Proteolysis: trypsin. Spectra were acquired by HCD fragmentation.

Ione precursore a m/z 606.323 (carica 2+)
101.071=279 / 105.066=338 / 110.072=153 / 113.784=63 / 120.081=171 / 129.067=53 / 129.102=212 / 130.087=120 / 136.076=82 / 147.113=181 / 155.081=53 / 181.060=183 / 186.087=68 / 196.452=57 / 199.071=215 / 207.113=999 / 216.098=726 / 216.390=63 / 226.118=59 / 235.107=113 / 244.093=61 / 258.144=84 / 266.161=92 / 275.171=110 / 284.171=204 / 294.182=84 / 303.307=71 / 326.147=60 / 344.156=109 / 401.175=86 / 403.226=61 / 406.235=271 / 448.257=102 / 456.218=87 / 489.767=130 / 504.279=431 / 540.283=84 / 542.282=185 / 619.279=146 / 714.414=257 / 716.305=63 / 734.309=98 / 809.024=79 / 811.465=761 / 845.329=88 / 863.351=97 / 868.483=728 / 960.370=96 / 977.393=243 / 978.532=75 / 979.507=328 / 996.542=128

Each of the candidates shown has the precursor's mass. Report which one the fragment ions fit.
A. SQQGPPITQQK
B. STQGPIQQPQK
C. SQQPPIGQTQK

Result: A, SQQGPPITQQK.

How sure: very high
What each peak is: imm. Q at 101.07, y1-H2O at 129.10, y1-NH3 at 130.09, y1 at 147.11, internal GP at 155.08, internal QG at 186.09, b2-NH3 at 199.07, b2 at 216.10, y2-NH3 at 258.14, y2 at 275.17, b3-H2O at 326.15, b3 at 344.16, b4 at 401.18, y3 at 403.23, y7(2+) at 406.24, y9-H2O(2+) at 489.77, y4 at 504.28, y6 at 714.41, y7 at 811.47, y8 at 868.48, y9-H2O at 978.53, y9-NH3 at 979.51, y9 at 996.54